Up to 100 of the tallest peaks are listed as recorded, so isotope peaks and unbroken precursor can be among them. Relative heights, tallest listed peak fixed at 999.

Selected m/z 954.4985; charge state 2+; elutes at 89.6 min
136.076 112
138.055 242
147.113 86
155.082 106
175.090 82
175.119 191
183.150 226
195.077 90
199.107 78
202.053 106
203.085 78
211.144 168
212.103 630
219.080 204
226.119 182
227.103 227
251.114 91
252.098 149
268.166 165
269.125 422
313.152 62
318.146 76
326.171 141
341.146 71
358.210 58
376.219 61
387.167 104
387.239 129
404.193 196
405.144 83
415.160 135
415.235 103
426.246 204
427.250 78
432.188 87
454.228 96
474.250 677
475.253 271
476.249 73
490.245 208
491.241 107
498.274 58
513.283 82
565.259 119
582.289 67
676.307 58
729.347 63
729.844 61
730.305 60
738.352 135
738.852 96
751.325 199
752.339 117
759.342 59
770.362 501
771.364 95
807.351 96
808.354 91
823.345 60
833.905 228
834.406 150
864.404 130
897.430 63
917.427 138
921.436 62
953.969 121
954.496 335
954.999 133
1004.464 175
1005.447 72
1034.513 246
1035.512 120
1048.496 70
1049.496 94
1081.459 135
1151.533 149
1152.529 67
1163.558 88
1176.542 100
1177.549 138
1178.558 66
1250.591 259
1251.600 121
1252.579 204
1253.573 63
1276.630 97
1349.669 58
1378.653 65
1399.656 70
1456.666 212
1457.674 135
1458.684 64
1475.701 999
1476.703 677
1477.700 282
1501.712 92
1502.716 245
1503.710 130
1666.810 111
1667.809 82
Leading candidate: KLPLGFTFSFPC[+57.0215]HQTK, 0.99
Mods: carbamidomethylation on C12
Theoretical neutral mass: 1906.9764 Da
Error: +3.2 ppm
Share of listed intensity explained: 21%
Backbone bonds with an ion: 11 of 15
Protein's organism: Mus musculus
Measured neutral mass: 1906.982 Da
Assignments: 147.11 (y1); 376.22 (y3); 513.28 (y4); 770.36 (y6); 917.43 (y7); 1004.46 (y8); 1151.53 (y9); 1252.58 (y10); 1399.66 (y11); 1456.67 (y12); 1666.81 (y14); 833.91 (y14++); 358.21 (y3-H2O); 954.50 (parent++); 771.36 (y6 iso1); 834.41 (y14++ iso1); 955.00 (parent++ iso1); 1152.53 (y9 iso1); 1253.57 (y10 iso1); 1457.67 (y12 iso1); 1458.68 (y12 iso2); 1667.81 (y14 iso1)

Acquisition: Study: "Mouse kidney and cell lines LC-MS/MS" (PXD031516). Material from Mus musculus was analysed. The sample: genotype: wild type. Protease used: trypsin. Fragmentation method: HCD.